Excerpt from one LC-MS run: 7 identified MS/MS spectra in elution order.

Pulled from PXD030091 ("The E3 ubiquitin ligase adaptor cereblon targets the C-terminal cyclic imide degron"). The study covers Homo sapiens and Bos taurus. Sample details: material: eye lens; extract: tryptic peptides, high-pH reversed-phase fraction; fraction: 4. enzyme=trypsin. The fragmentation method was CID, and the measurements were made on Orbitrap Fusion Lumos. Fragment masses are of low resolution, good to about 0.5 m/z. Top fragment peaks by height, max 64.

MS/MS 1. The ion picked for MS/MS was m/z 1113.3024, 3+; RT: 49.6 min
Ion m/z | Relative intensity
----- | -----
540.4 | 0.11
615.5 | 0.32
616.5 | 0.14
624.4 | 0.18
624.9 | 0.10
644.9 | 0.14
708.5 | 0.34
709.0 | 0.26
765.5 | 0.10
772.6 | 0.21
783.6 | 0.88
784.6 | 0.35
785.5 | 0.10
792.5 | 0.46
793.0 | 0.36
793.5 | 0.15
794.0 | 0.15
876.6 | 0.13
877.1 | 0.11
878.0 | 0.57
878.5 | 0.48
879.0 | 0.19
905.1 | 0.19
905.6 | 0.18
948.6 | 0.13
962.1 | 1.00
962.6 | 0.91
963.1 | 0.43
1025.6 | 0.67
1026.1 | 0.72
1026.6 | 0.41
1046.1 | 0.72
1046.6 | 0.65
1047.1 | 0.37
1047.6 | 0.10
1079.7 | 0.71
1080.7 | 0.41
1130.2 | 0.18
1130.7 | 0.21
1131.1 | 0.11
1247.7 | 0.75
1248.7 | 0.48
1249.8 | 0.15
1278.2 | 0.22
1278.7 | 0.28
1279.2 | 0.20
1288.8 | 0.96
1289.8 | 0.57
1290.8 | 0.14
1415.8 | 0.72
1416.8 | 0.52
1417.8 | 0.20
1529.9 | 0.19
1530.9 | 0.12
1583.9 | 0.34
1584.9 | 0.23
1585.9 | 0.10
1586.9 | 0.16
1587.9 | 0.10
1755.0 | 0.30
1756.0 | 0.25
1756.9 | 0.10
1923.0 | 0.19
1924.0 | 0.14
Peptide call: (+229.16)-GK(+229.16)AGPPPGPAPGSGPAPAPAPAPAQPAPAAK(+229.16)
ID confidence: fairly high, 90%
Interpreted peaks: 615.5 = y4; 783.6 = y6; 1079.7 = y9; 540.4 = y9++; 1247.7 = y11; 624.4 = y11++; 1415.8 = y13; 708.5 = y13++; 1583.9 = y15; 792.5 = y15++; 876.6 = y17++; 905.1 = y18++; 1025.6 = y21++; 772.6 = b4; 1288.8 = b10; 644.9 = b10++; 1529.9 = b13; 1586.9 = b14; 1755.0 = b16; 878.0 = b16++; 1923.0 = b18; 962.1 = b18++; 1046.1 = b20++; 1130.2 = b22++; 1278.7 = b25++; 765.5 = y6-H2O or b13++; 948.6 = y19++ or b6-H2O; 784.6 = y6 M+1; 1080.7 = y9 M+1; 1248.7 = y11 M+1; 1289.8 = b10 M+1; 1416.8 = y13 M+1; 1530.9 = b13 M+1; 1584.9 = y15 M+1; 1587.9 = b14 M+1; 1756.0 = b16 M+1; 1924.0 = b18 M+1

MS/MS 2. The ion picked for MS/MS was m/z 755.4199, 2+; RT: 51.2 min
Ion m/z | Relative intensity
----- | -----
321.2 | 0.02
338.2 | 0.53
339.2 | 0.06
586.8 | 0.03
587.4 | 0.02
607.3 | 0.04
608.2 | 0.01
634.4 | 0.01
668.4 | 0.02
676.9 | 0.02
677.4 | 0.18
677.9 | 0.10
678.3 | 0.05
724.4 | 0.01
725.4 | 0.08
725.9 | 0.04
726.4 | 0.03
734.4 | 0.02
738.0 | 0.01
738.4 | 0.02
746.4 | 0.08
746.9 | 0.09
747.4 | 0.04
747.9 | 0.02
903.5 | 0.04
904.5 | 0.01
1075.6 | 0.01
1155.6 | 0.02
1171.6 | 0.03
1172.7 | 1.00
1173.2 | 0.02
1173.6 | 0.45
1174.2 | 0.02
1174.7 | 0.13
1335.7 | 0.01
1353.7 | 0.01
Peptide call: (+229.16)-QYLLRPGDYR
ID confidence: high, 99%
Interpreted peaks: 338.2 = y2; 607.3 = y5; 634.4 = b3; 903.5 = b5; 1172.7 = b8; 586.8 = b8++; 1335.7 = b9; 321.2 = y2-NH3; 1155.6 = b8-NH3; 608.2 = y5 M+1; 904.5 = b5 M+1

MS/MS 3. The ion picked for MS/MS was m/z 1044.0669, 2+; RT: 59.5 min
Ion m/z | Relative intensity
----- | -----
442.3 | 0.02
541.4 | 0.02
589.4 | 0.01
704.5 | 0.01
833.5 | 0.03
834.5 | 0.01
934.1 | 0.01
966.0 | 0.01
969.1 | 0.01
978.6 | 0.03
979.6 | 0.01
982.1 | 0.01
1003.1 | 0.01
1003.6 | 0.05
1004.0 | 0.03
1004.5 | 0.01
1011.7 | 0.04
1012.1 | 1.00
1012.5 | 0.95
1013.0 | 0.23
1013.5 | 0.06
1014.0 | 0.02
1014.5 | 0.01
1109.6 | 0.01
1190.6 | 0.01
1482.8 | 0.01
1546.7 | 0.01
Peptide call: (+229.16)-VIVYEM(+15.99)ENFQGK(+229.16)R
ID confidence: fairly high, 90%
Interpreted peaks: 589.4 = y3; 978.6 = y6; 442.3 = b2; 541.4 = b3; 704.5 = b4; 833.5 = b5; 1109.6 = b7; 834.5 = b5 M+1; 979.6 = y6 M+1

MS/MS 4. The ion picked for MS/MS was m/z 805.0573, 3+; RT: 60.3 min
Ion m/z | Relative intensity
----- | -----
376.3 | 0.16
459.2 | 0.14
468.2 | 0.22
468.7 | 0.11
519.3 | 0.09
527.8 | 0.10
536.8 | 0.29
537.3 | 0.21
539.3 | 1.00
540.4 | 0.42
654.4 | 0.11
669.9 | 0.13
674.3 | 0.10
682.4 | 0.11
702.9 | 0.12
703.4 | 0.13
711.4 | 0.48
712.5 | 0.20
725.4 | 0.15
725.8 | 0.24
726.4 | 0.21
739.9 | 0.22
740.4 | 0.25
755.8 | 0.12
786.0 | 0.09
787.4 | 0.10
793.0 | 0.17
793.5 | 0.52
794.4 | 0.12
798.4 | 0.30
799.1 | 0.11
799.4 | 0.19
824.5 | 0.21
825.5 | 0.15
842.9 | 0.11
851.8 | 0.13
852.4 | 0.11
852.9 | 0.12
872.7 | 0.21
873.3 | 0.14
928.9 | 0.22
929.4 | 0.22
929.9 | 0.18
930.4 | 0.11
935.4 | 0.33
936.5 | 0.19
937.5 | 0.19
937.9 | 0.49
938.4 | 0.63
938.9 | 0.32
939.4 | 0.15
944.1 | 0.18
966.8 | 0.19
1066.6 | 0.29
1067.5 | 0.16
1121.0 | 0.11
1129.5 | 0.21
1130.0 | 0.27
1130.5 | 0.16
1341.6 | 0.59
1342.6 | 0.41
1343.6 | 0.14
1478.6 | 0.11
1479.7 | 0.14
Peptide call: (+229.16)-GFQYVLEC(+57.02)DHHSGDYK(+229.16)
ID confidence: high, 99%
Interpreted peaks: 376.3 = y1; 539.3 = y2; 654.4 = y3; 711.4 = y4; 798.4 = y5; 935.4 = y6; 468.2 = y6++; 536.8 = y7++; 674.3 = y9++; 725.4 = b4; 824.5 = b5; 937.5 = b6; 1066.6 = b7; 1341.6 = b9; 1478.6 = b10; 739.9 = b10++; 851.8 = b12++; 937.9 = b14++; 842.9 = b12-H2O++; 928.9 = b14-H2O++; 799.1 = precursor-H2O+++; 540.4 = y2 M+1; 712.5 = y4 M+1; 936.5 = y6 M+1; 1067.5 = b7 M+1; 1342.6 = b9 M+1

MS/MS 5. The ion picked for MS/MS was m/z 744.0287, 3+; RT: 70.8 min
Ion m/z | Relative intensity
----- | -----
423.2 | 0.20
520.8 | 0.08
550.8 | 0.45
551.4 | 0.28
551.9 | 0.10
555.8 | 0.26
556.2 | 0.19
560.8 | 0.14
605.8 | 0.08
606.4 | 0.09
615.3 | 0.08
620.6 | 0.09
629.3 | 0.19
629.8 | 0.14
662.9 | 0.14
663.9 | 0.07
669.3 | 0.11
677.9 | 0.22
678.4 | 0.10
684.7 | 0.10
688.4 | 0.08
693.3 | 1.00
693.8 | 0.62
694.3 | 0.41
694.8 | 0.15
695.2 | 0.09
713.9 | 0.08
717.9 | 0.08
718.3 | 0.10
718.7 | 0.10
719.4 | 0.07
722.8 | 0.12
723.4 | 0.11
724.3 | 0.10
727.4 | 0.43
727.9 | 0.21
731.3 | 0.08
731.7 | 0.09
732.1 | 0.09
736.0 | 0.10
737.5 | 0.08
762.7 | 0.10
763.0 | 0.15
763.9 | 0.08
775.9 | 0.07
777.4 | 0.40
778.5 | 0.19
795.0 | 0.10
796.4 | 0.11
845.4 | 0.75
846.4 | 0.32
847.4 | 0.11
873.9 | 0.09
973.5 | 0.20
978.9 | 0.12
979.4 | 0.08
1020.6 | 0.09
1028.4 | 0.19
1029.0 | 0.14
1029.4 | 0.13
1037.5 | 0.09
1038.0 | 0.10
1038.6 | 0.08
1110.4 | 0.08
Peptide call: (+229.16)-HWNEWGAFQPQM(+15.99)QAVR
ID confidence: fairly high, 90%
Interpreted peaks: 845.4 = y7; 973.5 = y8; 560.8 = y9++; 717.9 = y12++; 796.4 = b4; 1110.4 = b7; 555.8 = b7++; 629.3 = b8++; 693.3 = b9++; 978.9 = b14++; 1028.4 = b15++; 731.3 = y6-NH3; 846.4 = y7 M+1

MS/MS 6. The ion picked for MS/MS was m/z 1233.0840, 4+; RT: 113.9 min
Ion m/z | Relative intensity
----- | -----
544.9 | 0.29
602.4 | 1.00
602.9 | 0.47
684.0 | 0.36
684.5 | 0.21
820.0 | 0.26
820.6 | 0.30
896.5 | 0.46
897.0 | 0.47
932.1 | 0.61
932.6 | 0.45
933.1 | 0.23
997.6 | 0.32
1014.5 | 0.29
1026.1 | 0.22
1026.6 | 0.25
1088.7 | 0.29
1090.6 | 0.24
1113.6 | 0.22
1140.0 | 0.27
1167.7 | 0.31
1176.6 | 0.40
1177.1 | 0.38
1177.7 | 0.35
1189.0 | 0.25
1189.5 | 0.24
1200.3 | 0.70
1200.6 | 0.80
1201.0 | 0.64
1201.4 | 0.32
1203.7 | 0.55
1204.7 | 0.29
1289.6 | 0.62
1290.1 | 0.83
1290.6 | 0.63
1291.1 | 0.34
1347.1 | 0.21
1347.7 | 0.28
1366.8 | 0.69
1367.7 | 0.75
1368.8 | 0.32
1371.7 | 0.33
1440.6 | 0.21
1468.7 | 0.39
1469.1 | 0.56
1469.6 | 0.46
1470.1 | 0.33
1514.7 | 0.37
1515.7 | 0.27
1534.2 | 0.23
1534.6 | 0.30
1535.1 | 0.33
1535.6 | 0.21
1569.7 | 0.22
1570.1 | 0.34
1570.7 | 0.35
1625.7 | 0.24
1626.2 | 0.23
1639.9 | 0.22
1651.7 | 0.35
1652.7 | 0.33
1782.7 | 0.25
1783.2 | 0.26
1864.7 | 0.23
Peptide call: (+229.16)-K(+229.16)GELSDDYPSLQAMGWDGNEVGSFHVHSGAWVC(+57.02)SQFPGYR
ID confidence: fairly high, 90%
Interpreted peaks: 1014.5 = y8; 1113.6 = y9; 1514.7 = y13; 1651.7 = y14; 1140.0 = y20++; 1289.6 = y23++; 1347.1 = y24++; 1469.1 = y26++; 1534.6 = y27++; 1570.1 = y28++; 1782.7 = y32++; 1088.7 = b6; 544.9 = b6++; 1203.7 = b7; 602.4 = b7++; 1366.8 = b8; 684.0 = b8++; 896.5 = b12++; 932.1 = b13++; 997.6 = b14++; 1026.1 = b15++; 1176.6 = b17++; 1639.9 = b26++; 1204.7 = b7 M+1; 1515.7 = y13 M+1; 1652.7 = y14 M+1

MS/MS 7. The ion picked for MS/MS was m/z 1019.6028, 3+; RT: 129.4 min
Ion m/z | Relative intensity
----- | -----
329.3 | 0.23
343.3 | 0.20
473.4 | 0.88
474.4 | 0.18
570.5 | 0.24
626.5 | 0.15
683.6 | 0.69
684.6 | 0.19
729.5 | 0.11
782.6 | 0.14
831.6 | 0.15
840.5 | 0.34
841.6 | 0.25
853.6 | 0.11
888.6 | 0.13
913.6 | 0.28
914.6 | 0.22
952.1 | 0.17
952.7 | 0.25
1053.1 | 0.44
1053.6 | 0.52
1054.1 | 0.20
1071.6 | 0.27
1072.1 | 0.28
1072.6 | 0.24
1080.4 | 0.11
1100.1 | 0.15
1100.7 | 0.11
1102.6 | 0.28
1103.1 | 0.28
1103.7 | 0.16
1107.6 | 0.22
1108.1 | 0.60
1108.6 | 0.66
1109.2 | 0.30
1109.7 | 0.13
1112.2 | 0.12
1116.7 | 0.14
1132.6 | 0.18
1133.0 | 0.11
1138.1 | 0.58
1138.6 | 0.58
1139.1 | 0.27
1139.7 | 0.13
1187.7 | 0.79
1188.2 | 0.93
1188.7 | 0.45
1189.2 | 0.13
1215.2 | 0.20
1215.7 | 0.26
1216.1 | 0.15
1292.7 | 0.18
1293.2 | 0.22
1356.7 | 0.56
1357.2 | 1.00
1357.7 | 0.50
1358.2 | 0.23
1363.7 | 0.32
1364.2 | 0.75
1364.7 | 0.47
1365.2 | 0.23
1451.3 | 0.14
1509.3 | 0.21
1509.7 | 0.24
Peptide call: (+229.16)-VFEFGGPEVLK(+229.16)LQSDVAVPIPK(+229.16)
ID confidence: fairly high, 90%
Interpreted peaks: 473.4 = y2; 683.6 = y4; 782.6 = y5; 853.6 = y6; 952.7 = y7; 1364.7 = y21++; 329.3 = b1; 831.6 = b11++; 952.1 = b13++; 1053.1 = b15++; 1103.1 = b16++; 1138.1 = b17++; 1187.7 = b18++; 1292.7 = b20++; 474.4 = y2 M+1; 684.6 = y4 M+1